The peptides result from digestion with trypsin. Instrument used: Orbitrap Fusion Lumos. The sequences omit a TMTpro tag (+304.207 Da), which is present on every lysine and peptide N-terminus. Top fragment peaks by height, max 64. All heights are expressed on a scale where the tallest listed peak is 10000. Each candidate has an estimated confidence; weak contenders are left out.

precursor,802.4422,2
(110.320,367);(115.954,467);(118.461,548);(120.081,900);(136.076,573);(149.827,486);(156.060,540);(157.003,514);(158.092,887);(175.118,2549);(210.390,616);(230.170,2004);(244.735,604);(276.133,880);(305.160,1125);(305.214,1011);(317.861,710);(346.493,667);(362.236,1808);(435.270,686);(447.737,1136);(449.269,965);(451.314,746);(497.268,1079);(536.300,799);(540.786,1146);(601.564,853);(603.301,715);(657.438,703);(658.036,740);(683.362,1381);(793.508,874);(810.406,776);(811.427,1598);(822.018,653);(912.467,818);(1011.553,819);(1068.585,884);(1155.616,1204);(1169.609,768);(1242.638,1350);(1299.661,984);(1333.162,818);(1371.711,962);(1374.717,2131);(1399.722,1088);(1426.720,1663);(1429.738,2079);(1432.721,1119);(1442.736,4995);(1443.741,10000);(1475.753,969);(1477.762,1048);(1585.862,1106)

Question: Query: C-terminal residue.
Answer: It is arginine (R).

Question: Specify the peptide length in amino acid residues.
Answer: 12 residues in total.

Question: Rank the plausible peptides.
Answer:
1. GSSFQTVSALFR | 99%

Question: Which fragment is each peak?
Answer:
175.118 y1 +R
435.270 y3 +LF
1068.585 y9
1155.616 y10 +S
1242.638 y11 +S
362.236 b1 +G
449.269 b2 +S
536.300 b3 +S
683.362 b4 +F
811.427 b5 +Q
912.467 b6 +T
1011.553 b7 +V
1169.609 b9 +SA
158.092 y1-NH3
305.160 y2-NH3
120.081 imm F
305.214 whole tag

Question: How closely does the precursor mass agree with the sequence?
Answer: Error in ppm: +0.5 (calculated m/z 802.4418).

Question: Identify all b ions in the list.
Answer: b1, b2, b3, b4, b5, b6, b7 and b9.

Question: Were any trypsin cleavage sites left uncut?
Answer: No missed cleavages.